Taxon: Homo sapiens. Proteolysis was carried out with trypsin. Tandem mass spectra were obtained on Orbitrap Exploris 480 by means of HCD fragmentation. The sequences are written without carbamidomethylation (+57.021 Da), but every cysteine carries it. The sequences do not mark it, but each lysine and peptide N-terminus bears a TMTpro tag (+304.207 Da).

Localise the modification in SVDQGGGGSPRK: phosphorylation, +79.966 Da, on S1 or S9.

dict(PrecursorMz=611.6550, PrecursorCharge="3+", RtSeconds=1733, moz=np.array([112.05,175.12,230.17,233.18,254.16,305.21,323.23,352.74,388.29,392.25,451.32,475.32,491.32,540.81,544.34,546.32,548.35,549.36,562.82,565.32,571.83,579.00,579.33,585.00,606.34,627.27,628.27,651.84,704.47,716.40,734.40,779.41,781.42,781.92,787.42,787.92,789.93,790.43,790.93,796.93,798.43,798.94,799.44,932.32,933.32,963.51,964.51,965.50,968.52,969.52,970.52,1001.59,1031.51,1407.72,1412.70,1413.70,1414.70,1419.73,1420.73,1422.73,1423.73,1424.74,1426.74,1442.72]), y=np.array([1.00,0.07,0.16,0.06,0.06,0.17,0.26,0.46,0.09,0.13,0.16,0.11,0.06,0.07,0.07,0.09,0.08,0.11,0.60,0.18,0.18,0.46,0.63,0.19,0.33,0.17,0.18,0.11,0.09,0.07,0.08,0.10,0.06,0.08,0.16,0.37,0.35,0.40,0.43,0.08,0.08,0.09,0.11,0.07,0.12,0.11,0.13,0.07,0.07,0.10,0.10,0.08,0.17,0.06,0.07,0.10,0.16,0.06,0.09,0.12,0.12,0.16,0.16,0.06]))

So it is S9: SVDQGGGGS(ph)PRK. There is a fit between b1 at 392.25, b3 at 606.34 and b4 at 734.40 and S9, and none between b1 at 392.25, b3 at 606.34 and b4 at 734.40 and S1.

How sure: very strong
Peak labels:
- y1 +K, 451.32
- y3 +PR, 704.47
- y3^2, 352.74
- b1 +S, 392.25
- b2 +V, 491.32
- b3 +D, 606.34
- b4 +Q, 734.40
- y8-98, 1001.59
- y9-98^2, 565.32
- b4-18, 716.40
- b9-98, 1031.51
- precursor-98^3, 579.00
- tag ion, 305.21
- precursor-98^3 M+1, 579.33